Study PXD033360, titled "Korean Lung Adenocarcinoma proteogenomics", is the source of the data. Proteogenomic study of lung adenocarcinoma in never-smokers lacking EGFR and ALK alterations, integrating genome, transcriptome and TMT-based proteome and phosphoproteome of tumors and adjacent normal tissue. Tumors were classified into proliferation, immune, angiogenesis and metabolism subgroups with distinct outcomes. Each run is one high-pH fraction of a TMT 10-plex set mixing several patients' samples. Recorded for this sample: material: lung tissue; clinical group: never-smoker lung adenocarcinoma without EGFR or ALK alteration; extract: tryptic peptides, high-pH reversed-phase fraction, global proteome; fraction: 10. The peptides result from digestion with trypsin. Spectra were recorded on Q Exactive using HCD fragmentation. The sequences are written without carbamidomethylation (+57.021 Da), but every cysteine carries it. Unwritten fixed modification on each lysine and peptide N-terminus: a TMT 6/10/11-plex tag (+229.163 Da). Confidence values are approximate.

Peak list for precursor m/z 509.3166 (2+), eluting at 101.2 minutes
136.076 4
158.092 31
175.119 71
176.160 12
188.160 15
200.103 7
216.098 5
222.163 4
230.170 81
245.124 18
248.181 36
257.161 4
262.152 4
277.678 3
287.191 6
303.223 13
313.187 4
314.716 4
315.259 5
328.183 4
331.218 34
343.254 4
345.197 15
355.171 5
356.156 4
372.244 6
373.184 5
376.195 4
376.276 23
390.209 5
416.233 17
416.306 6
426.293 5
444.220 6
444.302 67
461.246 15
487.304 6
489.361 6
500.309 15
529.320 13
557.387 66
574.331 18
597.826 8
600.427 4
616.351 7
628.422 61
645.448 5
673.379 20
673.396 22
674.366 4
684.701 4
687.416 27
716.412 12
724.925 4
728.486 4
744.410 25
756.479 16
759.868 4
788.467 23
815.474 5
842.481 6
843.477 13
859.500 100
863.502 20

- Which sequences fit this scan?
  TILAQSR - high

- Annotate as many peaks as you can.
  158.092,y1-17
175.119,y1
200.103,int. AQ
216.098,int. QS
230.170,whole tag
245.124,y2-17
262.152,y2
303.223,a1
313.187,int. LAQ
331.218,b1
373.184,y3-17
390.209,y3
416.306,a2
426.293,b2-18
444.220,y4-17
444.302,b2
461.246,y4
500.309,prec-18^2+
557.387,b3
574.331,y5
600.427,a4
628.422,b4
687.416,y6
728.486,a5
756.479,b5

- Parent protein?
  Tight junction protein 2 (TJP2, Q9UDY2), residues 585 to 591.

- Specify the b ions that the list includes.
  b1, b2, b3, b4 and b5.